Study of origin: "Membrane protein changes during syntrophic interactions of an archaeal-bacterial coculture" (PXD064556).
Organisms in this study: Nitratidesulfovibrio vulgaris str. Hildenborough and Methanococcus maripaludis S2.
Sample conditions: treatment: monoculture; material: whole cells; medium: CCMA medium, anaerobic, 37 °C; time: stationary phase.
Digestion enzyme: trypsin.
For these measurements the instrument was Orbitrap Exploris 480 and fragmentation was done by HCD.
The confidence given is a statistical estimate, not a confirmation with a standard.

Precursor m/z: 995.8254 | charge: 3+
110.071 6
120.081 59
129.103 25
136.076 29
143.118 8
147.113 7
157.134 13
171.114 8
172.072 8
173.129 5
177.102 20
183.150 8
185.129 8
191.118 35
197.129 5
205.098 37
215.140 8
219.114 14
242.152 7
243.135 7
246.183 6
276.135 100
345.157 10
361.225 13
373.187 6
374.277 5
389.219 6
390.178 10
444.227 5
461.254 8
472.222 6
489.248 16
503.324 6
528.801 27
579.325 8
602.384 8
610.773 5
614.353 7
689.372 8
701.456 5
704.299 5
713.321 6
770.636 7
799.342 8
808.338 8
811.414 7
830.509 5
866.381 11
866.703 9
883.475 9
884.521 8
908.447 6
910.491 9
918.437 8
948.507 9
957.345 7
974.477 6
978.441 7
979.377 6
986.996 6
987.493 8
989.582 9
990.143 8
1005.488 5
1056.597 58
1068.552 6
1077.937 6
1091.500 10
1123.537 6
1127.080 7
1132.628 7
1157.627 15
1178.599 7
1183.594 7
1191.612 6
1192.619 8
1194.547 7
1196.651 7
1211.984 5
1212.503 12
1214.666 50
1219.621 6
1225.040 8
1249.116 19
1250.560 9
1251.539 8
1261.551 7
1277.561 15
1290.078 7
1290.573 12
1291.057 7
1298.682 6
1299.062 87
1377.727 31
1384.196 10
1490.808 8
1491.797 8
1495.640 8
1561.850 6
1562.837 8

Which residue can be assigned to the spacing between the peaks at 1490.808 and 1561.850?
For a gap of 71.042, the match is alanine (A), with residue mass 71.037.

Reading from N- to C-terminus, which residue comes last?
K, that is, lysine.

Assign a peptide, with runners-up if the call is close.
AFGNVDENMLEGFALYGTPEEVVEKVK
Probability correct: 99%

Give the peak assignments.
y1+ = 147.11, y2+ = 246.18, y3+ = 374.28, y4+ = 503.32, y5+ = 602.38, y6+ = 701.46, y7+ = 830.51, y9+ = 1056.60, y9++ = 528.80, y10++ = 579.33, y11+ = 1214.67, y12+ = 1377.73, y12++ = 689.37, y13+ = 1490.81, y14+ = 1561.85, y16++ = 883.48, y20++ = 1127.08, y21++ = 1191.61, y22++ = 1249.12, y25++ = 1384.20, b2+ = 219.11, b3+ = 276.14, b4+ = 390.18, b5+ = 489.25, b12+ = 1277.56, b14+ = 1495.64, y1-H2O+ = 129.10, y11-H2O+ = 1196.65, b5-NH3+ = 472.22, a2+ = 191.12, a5+ = 461.25, parent-NH3+++ = 990.14, internal AL-CO = 157.13, internal GN = 172.07, internal FG-CO = 177.10, internal AL = 185.13, internal FG = 205.10, internal LE-CO = 215.14, internal LE = 243.14, internal GFAL = 389.22, F immonium = 120.08, Y immonium = 136.08